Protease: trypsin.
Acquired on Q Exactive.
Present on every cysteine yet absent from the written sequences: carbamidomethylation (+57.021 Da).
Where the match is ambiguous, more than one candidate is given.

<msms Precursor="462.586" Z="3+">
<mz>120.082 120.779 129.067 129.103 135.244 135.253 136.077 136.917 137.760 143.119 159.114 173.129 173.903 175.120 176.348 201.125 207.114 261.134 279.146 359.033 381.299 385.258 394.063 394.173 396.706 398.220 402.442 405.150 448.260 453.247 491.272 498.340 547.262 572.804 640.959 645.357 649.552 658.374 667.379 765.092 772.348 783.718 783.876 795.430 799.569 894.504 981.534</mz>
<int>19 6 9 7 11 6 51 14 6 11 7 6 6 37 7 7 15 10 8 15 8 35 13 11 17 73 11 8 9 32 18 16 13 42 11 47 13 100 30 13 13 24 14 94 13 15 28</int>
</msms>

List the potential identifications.
AGLYSVHCLPLR 0.99

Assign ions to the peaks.
| m/z | ion |
|---|---|
| 129.067 | b2 |
| 136.077 | Y immonium |
| 175.120 | y1 |
| 385.258 | y3 |
| 398.220 | y6 2+ |
| 491.272 | y8 2+ |
| 498.340 | y4 |
| 572.804 | y9 2+ |
| 658.374 | y5 |
| 795.430 | y6 |
| 894.504 | y7 |
| 981.534 | y8 |

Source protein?
Cyclase-like protein 2 (CYCLASE2, Q94JT5), residues 246 to 257 (other genes whose proteins hold it: 1).

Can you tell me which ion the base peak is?
The signal at m/z 658.374 corresponds to y5, namely the last 5 residues (CLPLR), charge 1+.

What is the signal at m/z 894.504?
The peak at m/z 894.504 is assigned to y7, which represents the last 7 residues (VHCLPLR), charge 1+.

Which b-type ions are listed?
b2.